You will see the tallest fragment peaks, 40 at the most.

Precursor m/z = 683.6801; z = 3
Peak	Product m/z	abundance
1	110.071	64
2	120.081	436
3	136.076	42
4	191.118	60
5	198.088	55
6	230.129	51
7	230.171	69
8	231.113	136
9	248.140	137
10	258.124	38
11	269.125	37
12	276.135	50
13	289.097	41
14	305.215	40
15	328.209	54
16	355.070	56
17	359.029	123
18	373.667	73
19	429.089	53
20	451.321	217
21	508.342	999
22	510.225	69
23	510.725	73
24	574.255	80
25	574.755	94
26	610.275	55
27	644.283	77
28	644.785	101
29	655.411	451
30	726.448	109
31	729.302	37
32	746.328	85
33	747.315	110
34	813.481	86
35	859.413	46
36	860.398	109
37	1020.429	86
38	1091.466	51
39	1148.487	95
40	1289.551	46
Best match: QFSYTHIC(+57.02)AGASAFGK(+304.21)
How sure: good
PTMs: carbamidomethylation on C8 and a TMTpro tag on K16 | Formula: C86[13C]7H138N22[15N]2O26S | Intensity explained: 80% | Backbone bonds with an ion: 6 of 15 | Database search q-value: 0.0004 | Protein match: Electron transfer flavoprotein subunit alpha, mitochondrial (Etfa, Q99LC5) | Organism: Mus musculus
Peak labels: 451.321 is y1 +K(+304.21) | 508.342 is y2 +G | 655.411 is y3 +F | 328.209 is y3^2 | 726.448 is y4 +A | 813.481 is y5 +S | 276.135 is b2 +QF | 258.124 is b2-H2O | 746.328 is b6-H2O | 747.315 is b6-NH3 | 373.667 is b6-H2O^2 | 859.413 is b7-H2O | 860.398 is b7-NH3 | 1020.429 is b8-NH3 | 510.225 is b8-H2O^2 | 1091.466 is b9-NH3 | 1148.487 is b10-NH3 | 574.255 is b10-H2O^2 | 248.140 is a2 | 289.097 is internal C(+57.02)AG | 110.071 is imm(H) | 120.081 is imm(F) | 136.076 is imm(Y) | 305.215 is cleaved tag | 510.725 is b8-H2O^2 13C | 574.755 is b10-H2O^2 13C

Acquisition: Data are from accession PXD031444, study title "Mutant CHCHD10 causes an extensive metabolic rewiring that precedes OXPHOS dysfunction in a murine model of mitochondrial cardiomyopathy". Species sampled: Mus musculus. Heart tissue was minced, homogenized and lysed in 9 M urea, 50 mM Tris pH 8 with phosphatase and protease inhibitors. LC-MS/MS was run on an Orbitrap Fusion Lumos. Sample details: material: heart. Peptides were generated by digestion with trypsin. The instrument was Orbitrap Fusion Lumos, and the fragmentation method was HCD.